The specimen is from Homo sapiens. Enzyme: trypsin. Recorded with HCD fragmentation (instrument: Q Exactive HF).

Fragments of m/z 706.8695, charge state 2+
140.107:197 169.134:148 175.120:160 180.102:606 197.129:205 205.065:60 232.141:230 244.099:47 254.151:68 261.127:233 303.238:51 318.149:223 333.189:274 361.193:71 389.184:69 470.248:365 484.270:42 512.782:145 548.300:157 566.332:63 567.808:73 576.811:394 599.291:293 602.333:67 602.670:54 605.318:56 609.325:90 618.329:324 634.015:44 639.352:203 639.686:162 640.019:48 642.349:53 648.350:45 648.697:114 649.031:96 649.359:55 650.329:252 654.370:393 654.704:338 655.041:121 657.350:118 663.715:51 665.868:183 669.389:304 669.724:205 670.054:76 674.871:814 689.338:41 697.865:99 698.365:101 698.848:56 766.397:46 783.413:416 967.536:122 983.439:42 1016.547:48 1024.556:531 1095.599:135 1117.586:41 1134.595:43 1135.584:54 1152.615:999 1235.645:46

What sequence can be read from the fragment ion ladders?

The 2+ precursor at m/z 706.8695 corresponds to a neutral mass of 1411.724 Da.

y ladder from the C-terminus, baseline water + proton = 19.018:
y1 175.120: +156.102 = R
y2 232.141: +57.021 = G
y3 333.189: +101.048 = T
y4 470.248: +137.059 = H
y5 599.291: +129.043 = E
y? 783.413: +184.122 = tentatively A + L/I, order unknown
y? 967.536: +184.123 = tentatively A + L/I, order unknown
y? 1024.556: +57.020 = G
y? 1095.599: +71.043 = A
y? 1152.615: +57.016 = G
From the final y ion to the whole peptide (MH+): 260.12 = tentatively L/I + M(+15.99), or P + Y, order unknown

For the b series, read from the N-terminus and start from a proton (1.007):
b2 261.127: +260.120 = tentatively L/I + M(+15.99), or P + Y, order unknown
b3 318.149: +57.022 = G
b4 389.184: +71.035 = A

These singly charged ions give only part of the sequence: [gap 260.120]GAG[gap 184.123][gap 184.122]EHTGR.

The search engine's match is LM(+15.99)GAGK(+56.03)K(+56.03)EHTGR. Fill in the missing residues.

The gap of 260.120 is LM(+15.99), calculated 260.119.
The gap of 184.123 is K(+56.03), calculated 184.121.
The gap of 184.122 is K(+56.03), calculated 184.121.
Calculated mass 1411.724 Da; observed 1411.724 Da.

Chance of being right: 90%
Labelled peaks: 175.120: y1, 232.141: y2, 333.189: y3, 470.248: y4, 599.291: y5, 783.413: y6, 967.536: y7, 484.270: y7^2+, 1024.556: y8, 512.782: y8^2+, 1095.599: y9, 548.300: y9^2+, 1152.615: y10, 576.811: y10^2+, 650.329: y11^2+, 261.127: b2, 318.149: b3, 389.184: b4, 1134.595: y10-H2O, 1135.584: y10-NH3, 567.808: y10-H2O^2+, 1235.645: y11-CH4SO, 618.329: y11-CH4SO^2+, 197.129: b2-CH4SO, 254.151: b3-CH4SO, 566.332: b6-CH4SO, 361.193: a4, 674.871: parent-CH4SO^2+, 697.865: parent-H2O^2+, 698.365: parent-NH3^2+, 205.065: internal-M(+15.99)G